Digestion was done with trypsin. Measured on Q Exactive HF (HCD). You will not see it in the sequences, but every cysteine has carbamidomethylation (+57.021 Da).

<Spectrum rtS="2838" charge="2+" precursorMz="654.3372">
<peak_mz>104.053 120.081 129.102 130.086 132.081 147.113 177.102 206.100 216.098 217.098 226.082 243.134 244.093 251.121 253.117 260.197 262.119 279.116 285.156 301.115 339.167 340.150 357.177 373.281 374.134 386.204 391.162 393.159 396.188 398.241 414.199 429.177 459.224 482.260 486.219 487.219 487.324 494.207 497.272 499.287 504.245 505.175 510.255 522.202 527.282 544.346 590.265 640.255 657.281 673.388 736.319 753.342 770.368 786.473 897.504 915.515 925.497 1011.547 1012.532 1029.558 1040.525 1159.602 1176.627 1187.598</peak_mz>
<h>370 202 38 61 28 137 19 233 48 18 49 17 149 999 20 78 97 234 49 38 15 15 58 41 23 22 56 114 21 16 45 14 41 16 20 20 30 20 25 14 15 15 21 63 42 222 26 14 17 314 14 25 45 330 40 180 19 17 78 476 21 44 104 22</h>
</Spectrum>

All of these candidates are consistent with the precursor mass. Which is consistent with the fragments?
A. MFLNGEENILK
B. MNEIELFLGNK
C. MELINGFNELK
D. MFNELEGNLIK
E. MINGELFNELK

The answer is D. For the b and y ions, the match counts are 7 for A, 2 for B, 3 for C, 13 for D and 3 for E.

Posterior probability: 0.99
Fragment matches:
imm(M)	104.053
imm(F)	120.081
y1-H2O	129.102
y1-NH3	130.086
y1	147.113
internal NE-CO	216.098
internal NE-H2O	226.082
internal EL	243.134
internal NE	244.093
a2	251.121
y2	260.197
internal FN	262.119
b2	279.116
internal GNL	285.156
internal EGN	301.115
internal NEL-H2O	339.167
internal NEL	357.177
y3	373.281
internal FNE	391.162
b3	393.159
internal GNLI	398.241
internal LEGN	414.199
internal NELE	486.219
y4	487.324
a4	494.207
internal FNEL	504.245
b4-NH3	505.175
b4	522.202
y5	544.346
y6	673.388
y7	786.473
y8-H2O	897.504
y8	915.515
y9-H2O	1011.547
y9-NH3	1012.532
y9	1029.558
y10-NH3	1159.602
y10	1176.627